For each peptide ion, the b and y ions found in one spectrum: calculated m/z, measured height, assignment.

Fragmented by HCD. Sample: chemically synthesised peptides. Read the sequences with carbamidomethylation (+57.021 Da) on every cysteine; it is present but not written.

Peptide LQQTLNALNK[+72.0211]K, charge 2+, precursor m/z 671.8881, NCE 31
147.113 660 y1
242.150 999 b2
347.229 340 y2
370.208 236 b3
461.272 387 y3
471.256 31 b4
551.317 38 y9^2+
574.356 186 y4
584.340 33 b5
598.835 77 b10^2+
645.393 749 y5
759.436 439 y6
769.420 24 b7
872.520 406 y7
973.568 507 y8
1101.626 527 y9
1229.685 37 y10

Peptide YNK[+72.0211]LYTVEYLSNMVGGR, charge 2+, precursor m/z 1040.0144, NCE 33
175.119 90 y1
232.140 50 y2
278.114 112 b2
289.162 178 y3
388.230 89 y4
478.230 999 b3
519.271 64 y5
591.314 105 b4
633.314 100 y6
720.346 266 y7
754.377 32 b5
833.430 173 y8
855.425 13 b6
895.937 9 b14^2+
954.493 7 b7
996.493 339 y9
1083.536 6 b8
1125.536 560 y10
1224.604 324 y11
1325.652 638 y12
1488.715 648 y13
1601.799 232 y14
1801.915 25 y15

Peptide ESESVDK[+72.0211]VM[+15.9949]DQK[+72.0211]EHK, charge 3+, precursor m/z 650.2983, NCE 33
147.113 223 y1
217.082 380 b2
284.172 348 y2
346.124 25 b3
371.198 13 y5^2+
413.214 155 y3
424.188 17 b7^2+
428.712 28 y6^2+
502.229 98 y7^2+
551.763 269 y8^2+
613.330 232 y4
651.822 421 y9^2+
709.335 999 y10^2+
741.389 299 y5
758.869 297 y11^2+
802.385 283 y12^2+
856.416 524 y6
866.907 56 y13^2+
910.423 69 y14^2+
1003.451 823 y7
1102.520 477 y8
1302.636 64 y9
1417.663 82 y10

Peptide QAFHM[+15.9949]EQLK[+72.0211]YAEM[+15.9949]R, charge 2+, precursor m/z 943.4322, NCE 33
175.119 999 y1
200.103 293 b2
322.154 340 y2
347.171 308 b3
522.234 438 y4
685.297 419 y5
885.413 481 y6
1001.451 346 b8
1255.599 574 y9